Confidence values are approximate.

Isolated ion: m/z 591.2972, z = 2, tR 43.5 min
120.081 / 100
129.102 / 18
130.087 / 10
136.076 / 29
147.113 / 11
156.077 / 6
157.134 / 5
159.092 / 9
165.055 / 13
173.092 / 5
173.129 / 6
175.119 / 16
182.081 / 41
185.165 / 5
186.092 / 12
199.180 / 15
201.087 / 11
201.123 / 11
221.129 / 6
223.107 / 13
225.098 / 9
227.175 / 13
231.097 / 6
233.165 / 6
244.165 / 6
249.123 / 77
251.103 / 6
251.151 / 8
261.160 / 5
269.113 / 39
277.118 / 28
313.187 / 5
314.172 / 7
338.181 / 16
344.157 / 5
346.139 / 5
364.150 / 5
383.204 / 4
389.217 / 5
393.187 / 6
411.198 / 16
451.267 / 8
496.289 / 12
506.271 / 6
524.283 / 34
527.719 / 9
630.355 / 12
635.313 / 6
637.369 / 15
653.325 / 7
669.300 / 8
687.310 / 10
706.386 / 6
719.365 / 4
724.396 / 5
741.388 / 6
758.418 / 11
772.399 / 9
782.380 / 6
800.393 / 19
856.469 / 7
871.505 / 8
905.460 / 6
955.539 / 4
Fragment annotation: 182.081: y1, 269.113: y2, 719.365: y6, 277.118: b2, 364.150: b3, 687.310: b6, 344.157: b6++, 800.393: b7, 251.103: y2-H2O, 346.139: b3-H2O, 669.300: b6-H2O, 782.380: b7-H2O, 249.123: a2, 772.399: a7, 173.129: IS-CO internal, 199.180: LI-CO internal, 201.123: IS internal, 225.098: SH internal, 227.175: LI internal, 251.151: HL internal, 338.181: SHL internal, 411.198: SVSH internal, 451.267: SHLI internal, 120.081: F immonium, 136.076: Y immonium
First choice: FESVSHLISY
Reliability: 99%
Other candidates: none
Formula: C55H80N12O17
Monoisotopic mass: 1180.5764 Da
Precursor error: +2.9 ppm
Backbone bonds with an ion: 7 of 9
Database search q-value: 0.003
Taxon: Homo sapiens
Peptide ends: one end was not made by the enzyme

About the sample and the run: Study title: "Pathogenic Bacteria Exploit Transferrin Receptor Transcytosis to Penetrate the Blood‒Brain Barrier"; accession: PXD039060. The sample was obtained from Homo sapiens. Experimental condition: strain: HBMEC (human brain microvascular endothelial cells). Proteins were cut into peptides with trypsin. Spectra were acquired by HCD fragmentation; the instrument was Q Exactive HF.